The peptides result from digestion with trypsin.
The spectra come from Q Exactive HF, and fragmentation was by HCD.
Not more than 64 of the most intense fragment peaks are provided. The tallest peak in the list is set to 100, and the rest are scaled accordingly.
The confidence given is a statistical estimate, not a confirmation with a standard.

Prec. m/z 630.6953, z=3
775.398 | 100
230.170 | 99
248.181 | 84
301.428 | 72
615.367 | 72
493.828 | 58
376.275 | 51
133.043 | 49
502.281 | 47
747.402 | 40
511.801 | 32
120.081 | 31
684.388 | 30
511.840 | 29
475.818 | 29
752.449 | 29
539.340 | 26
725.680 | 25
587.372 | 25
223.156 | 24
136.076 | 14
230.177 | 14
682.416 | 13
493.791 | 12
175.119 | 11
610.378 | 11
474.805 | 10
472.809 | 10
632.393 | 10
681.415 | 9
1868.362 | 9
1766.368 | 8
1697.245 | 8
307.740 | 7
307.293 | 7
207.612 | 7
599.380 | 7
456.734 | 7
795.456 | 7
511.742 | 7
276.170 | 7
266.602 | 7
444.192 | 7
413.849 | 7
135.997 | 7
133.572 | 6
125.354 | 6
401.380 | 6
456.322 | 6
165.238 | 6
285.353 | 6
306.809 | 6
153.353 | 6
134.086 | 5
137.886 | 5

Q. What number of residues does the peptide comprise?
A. 14 residues long.

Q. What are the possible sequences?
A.
* (tmt)-AGGSLC(cam)HILAAAYK(tmt): confident

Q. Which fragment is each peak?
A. 133.043: immonium C(cam), 136.076: immonium Y, 230.170: intact tag, 376.275: y1, 456.734: b7²⁺, 502.281: b4, 539.340: y2, 587.372: a5, 610.378: y3, 615.367: b5, 681.415: y4, 747.402: a6, 752.449: y5, 775.398: b6

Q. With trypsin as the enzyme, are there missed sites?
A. Zero.

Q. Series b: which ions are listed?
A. b4, b5, b6 and b7.